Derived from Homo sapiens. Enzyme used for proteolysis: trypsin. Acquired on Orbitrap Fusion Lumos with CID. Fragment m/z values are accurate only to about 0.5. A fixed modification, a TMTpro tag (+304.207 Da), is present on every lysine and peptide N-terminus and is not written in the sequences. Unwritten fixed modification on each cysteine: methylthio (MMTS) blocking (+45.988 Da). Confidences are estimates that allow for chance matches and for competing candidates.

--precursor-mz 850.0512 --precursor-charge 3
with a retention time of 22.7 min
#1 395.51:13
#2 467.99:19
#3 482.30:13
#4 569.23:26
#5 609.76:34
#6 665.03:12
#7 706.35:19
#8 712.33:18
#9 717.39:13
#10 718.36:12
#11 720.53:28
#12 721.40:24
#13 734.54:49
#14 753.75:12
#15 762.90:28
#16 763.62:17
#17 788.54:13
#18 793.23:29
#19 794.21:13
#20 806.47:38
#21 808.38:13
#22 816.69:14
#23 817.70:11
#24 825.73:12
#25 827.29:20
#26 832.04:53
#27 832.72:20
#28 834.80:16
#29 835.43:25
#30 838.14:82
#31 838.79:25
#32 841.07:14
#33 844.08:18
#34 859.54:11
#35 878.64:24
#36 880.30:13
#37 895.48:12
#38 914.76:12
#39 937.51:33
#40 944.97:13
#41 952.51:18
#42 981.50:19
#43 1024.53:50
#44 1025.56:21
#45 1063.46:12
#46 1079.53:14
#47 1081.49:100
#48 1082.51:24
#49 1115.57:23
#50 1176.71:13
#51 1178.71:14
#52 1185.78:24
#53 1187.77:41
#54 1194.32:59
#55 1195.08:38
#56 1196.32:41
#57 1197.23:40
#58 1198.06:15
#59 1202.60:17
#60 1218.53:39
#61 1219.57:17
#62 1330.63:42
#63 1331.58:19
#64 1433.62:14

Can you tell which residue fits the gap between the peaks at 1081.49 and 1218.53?
Measured gap 137.04 versus residue mass 137.06: a match to histidine (H).

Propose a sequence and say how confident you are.
SGSGQSSGYSQHGSGSSHSSGYR
How sure: 99%
Alternative assignments: none

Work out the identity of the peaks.
482.30 -> y4+, 569.23 -> y5+, 706.35 -> y6+, 793.23 -> y7+, 880.30 -> y8+, 937.51 -> y9+, 1024.53 -> y10+, 1081.49 -> y11+, 1218.53 -> y12+, 609.76 -> y12++, 1433.62 -> y14+, 717.39 -> y14++, 827.29 -> y16++, 808.38 -> b6+, 895.48 -> b7+, 952.51 -> b8+, 1115.57 -> b9+, 1202.60 -> b10+, 1330.63 -> b11+, 734.54 -> b12++, 762.90 -> b13++, 806.47 -> b14++, 834.80 -> b15++, 878.64 -> b16++, 1187.77 -> b22++, 1063.46 -> y11-H2O+, 981.50 -> b18-H2O++, 1178.71 -> b22-H2O++, 844.08 -> p-H2O+++, 794.21 -> y7+ M+1, 1025.56 -> y10+ M+1, 1082.51 -> y11+ M+1, 1219.57 -> y12+ M+1, 1331.58 -> b11+ M+1

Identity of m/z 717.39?
m/z 717.39 represents y14++, namely the last 14 residues (SQHGSGSSHSSGYR), charge 2+.

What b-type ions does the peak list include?
b6, b7, b8, b9, b10, b11, b12, b13, b14, b15, b16 and b22.